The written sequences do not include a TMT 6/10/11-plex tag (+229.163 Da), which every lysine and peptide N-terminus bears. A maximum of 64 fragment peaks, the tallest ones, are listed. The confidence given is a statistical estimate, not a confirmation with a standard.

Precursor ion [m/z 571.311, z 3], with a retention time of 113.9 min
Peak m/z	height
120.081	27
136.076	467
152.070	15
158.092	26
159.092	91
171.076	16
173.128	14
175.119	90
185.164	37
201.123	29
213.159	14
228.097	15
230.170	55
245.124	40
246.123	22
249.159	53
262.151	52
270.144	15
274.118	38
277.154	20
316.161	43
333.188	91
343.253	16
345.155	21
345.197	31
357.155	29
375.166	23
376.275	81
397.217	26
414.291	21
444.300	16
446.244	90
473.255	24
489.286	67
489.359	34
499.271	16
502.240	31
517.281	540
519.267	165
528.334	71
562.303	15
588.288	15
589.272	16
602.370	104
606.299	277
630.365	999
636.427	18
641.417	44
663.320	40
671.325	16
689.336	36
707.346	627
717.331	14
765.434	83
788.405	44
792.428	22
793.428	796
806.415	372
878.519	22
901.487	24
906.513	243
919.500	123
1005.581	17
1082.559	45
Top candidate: DTAIYLVTSWASR (prob. 99%)
Modifications: only the fixed ones
Elemental formula: C75[13C]4H123N18[15N]O23
Matched intensity: 92%
Bonds covered: 12 of 12
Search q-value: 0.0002
Source protein: Exportin-2 (Cse1, Q9XZU1)
Measured neutral mass: 1710.911 Da
Order not fixed by the main ion series: none
Identified fragments: y1 (175.119) | y2 (262.151) | y3 (333.188) | y4 (519.267) | y5 (606.299) | y6 (707.346) | y7 (806.415) | y8 (919.500) | y9 (1082.559) | b1 (345.197) | b2 (446.244) | b3 (517.281) | b4 (630.365) | b5 (793.428) | b6 (906.513) | b7 (1005.581) | y1-NH3 (158.092) | y2-NH3 (245.124) | y3-NH3 (316.161) | y4-NH3 (502.240) | y5-H2O (588.288) | y5-NH3 (589.272) | y6-H2O (689.336) | y7-H2O (788.405) | y8-H2O (901.487) | b3-H2O (499.271) | a3 (489.286) | a4 (602.370) | a5 (765.434) | a6 (878.519) | internal-VT-CO (173.128) | internal-LV-CO (185.164) | internal-VT (201.123) | internal-LV (213.159) | internal-SW-CO (246.123) | internal-IY-CO (249.159) | internal-SW (274.118) | internal-IY (277.154) | internal-SWA (345.155) | internal-TSW-H2O (357.155) | internal-TSW (375.166) | imm. Y (136.076) | imm. W (159.092) | cleaved tag (230.170)

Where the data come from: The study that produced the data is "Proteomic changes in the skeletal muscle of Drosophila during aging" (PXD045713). Biological source: Drosophila melanogaster. Experimental condition: run type: fraction series; strain: w1118; material: thorax (skeletal muscle), male; mixed conditions: age 1 week and 8 weeks; fraction: 10. Enzymatic digestion was performed using trypsin. Spectra were acquired by HCD fragmentation; the instrument was Orbitrap Fusion.